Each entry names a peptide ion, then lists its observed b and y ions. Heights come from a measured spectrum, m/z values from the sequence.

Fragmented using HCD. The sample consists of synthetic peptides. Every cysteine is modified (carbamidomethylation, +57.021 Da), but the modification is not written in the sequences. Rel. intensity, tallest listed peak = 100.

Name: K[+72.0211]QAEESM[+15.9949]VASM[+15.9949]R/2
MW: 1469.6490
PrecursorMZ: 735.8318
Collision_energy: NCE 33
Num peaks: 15
175.119 30 y_1
329.182 100 b_2
373.172 6 b_6 2+
400.219 48 b_3
409.186 22 y_3
480.223 35 y_4
529.262 8 b_4
579.292 11 y_5
658.304 4 b_5
726.327 7 y_6
813.359 23 y_7
942.402 24 y_8
1071.445 32 y_9
1142.482 66 y_10
1270.540 11 y_11

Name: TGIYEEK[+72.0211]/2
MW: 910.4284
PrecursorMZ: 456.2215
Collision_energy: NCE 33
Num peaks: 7
159.076 27 b_2
272.160 5 b_3
320.645 6 y_4 2+
477.219 20 y_3
640.282 100 y_4
753.367 25 y_5
810.388 41 y_6

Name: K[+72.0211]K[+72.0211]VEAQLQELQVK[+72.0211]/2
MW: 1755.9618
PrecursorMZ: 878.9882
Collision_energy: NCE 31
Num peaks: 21
401.239 100 b_2
414.727 2 b_6 2+
465.269 1 y_7 2+
471.269 7 b_7 2+
500.308 45 b_3
529.298 2 y_8 2+
629.350 12 b_4
656.361 1 b_10 2+
688.388 13 y_5
700.388 8 b_5
816.446 15 y_6
828.446 19 b_6
929.530 18 y_7
941.530 2 b_7
1057.589 22 y_8
1069.589 3 b_8
1128.626 26 y_9
1257.668 48 y_10
1356.737 40 y_11
1439.774 1 b_11
1556.853 2 y_12

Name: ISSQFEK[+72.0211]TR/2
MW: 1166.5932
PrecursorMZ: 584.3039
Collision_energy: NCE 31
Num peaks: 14
175.119 100 y_1
201.123 68 b_2
276.167 22 y_2
440.730 8 y_6 2+
476.283 12 y_3
484.246 2 y_7 2+
527.762 4 y_8 2+
563.282 13 b_5
605.325 49 y_4
752.394 49 y_5
880.452 22 y_6
967.484 41 y_7
993.489 4 b_8
1054.516 72 y_8

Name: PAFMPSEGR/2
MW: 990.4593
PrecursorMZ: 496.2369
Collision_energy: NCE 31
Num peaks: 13
169.097 64 b_2
175.119 66 y_1
232.140 11 y_2
273.138 6 y_5 2+
316.166 64 b_3
412.192 1 y_7 2+
447.206 8 b_4
448.215 2 y_4
544.259 1 b_5
545.268 100 y_5
676.308 25 y_6
823.377 37 y_7
894.414 29 y_8

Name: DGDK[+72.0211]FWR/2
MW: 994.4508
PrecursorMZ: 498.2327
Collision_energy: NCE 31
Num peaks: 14
173.056 34 b_2
175.119 58 y_1
288.083 11 b_3
354.695 11 y_4 2+
361.198 91 y_2
412.208 7 y_5 2+
440.719 2 y_6 2+
488.199 9 b_4
508.267 100 y_3
635.267 3 b_5
708.383 52 y_4
821.346 1 b_6
823.410 28 y_5
880.431 5 y_6

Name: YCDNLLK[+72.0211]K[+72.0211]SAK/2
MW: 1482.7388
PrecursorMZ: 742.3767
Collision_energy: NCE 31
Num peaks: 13
147.113 100 y_1
218.150 17 y_2
305.182 58 y_3
466.295 7 y_7 2+
505.298 73 y_4
523.316 1 y_8 2+
705.414 49 y_5
779.339 3 b_6
818.498 64 y_6
931.582 24 y_7
1045.625 32 y_8
1160.652 50 y_9
1337.641 2 b_10